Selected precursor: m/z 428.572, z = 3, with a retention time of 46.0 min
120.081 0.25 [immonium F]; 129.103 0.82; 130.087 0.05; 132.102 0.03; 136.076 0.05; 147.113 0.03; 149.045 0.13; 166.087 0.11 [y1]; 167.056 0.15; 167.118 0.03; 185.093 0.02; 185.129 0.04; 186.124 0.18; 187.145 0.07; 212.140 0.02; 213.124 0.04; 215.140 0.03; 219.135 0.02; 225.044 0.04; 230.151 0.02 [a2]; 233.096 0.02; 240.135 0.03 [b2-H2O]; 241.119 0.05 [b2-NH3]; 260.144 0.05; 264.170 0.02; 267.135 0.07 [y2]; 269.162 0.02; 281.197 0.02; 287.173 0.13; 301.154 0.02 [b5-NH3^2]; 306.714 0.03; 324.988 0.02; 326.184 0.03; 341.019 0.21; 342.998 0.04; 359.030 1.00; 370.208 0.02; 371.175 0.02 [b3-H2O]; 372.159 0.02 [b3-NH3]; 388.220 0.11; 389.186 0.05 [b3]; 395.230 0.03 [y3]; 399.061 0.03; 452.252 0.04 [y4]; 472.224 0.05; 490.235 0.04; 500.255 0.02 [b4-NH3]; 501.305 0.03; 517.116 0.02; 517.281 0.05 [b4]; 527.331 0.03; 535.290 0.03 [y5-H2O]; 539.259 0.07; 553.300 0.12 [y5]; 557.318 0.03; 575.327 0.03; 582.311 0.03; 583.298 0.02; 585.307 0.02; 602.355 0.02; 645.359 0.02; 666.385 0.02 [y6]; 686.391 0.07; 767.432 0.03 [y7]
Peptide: KEMKTITGKTF (confident)
Modified residues: none

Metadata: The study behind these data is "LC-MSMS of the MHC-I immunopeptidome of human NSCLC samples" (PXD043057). The sample was sourced from Homo sapiens. Sample details: material: lung tumor tissue; clinical group: non-small cell lung carcinoma; extract: MHC class I immunoprecipitation (W6/32), eluted peptides. Enzyme field: none; sample not digested. Run on orbitrap.